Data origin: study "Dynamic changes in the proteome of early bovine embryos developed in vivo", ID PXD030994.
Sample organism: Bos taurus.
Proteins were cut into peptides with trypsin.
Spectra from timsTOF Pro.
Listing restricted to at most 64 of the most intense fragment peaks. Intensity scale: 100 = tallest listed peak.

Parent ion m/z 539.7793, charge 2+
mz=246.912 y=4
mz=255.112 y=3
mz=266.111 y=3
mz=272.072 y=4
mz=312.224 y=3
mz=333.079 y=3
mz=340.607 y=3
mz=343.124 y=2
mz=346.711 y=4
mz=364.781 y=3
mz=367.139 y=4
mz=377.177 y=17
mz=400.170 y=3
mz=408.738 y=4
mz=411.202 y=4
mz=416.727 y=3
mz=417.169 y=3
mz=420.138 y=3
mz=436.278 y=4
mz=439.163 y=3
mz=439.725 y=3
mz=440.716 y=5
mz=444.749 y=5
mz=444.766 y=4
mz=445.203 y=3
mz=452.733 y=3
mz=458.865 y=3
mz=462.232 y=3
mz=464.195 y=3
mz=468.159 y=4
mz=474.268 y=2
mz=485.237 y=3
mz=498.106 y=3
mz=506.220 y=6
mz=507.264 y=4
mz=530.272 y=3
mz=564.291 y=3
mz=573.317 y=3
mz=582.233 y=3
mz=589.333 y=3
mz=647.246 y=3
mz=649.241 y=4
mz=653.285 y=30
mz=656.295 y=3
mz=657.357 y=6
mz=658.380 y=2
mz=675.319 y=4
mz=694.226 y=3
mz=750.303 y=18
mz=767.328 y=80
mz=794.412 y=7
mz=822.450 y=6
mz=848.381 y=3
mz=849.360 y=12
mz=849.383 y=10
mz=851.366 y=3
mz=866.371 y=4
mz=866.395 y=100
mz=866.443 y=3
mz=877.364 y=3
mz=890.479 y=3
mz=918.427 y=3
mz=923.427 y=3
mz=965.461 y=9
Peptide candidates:
1. LVVNFESDR [0.99]
Mods: none
Chemical formula: C47H75N13O16
Monoisotopic mass: 1077.5455 Da
Error: -1.3 ppm
Explained intensity: 59%
From protein: Protein-glutamine gamma-glutamyltransferase 2 (TGM2, P51176)
Location: 664-672
Taxon: Bos taurus
Observed mass: 1077.544 Da
Fragment assignments: y7 = 866.395, y6 = 767.328, y5 = 653.285, y6-17 = 750.303, y3 = 377.177, y7-17 = 849.360, y8 = 965.461, y4 = 506.220, b3 = 312.224, y7-18 = 848.381